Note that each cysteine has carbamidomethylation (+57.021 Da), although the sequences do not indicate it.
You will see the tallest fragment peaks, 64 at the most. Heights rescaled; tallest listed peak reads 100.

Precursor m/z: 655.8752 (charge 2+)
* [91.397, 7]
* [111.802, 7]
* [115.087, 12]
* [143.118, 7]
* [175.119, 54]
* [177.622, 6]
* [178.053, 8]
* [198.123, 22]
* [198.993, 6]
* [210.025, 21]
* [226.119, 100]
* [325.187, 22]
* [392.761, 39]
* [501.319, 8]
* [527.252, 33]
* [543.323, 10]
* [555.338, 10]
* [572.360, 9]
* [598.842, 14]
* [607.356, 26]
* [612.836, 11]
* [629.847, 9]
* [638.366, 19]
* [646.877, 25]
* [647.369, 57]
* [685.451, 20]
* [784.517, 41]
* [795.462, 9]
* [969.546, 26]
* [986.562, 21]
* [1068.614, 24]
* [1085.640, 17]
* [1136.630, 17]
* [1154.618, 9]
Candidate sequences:
#1 PQVSDVLAVARR: very likely
Formula: C56H99N19O17; Mass error: -8.2 ppm; Intensity explained: 82%; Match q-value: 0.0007; Observed mass: 1309.736 Da
Peak annotations: [(175.119, "y1"), (501.319, "y4"), (572.360, "y5"), (685.451, "y6"), (784.517, "y7"), (392.761, "y7(2+)"), (986.562, "y9"), (1085.640, "y10"), (543.323, "y10(2+)"), (607.356, "y11(2+)"), (226.119, "b2"), (325.187, "b3"), (527.252, "b5"), (1136.630, "b11"), (555.338, "y5-NH3"), (969.546, "y9-NH3"), (1068.614, "y10-NH3"), (598.842, "y11-NH3(2+)"), (198.123, "a2"), (646.877, "parent-H2O(2+)"), (647.369, "parent-NH3(2+)")]

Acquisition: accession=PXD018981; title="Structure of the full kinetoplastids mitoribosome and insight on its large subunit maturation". Species listed for the study: Leishmania tarentolae and Trypanosoma cruzi cruzi. Peptides were generated by digestion with trypsin. The peptides were measured on Q Exactive.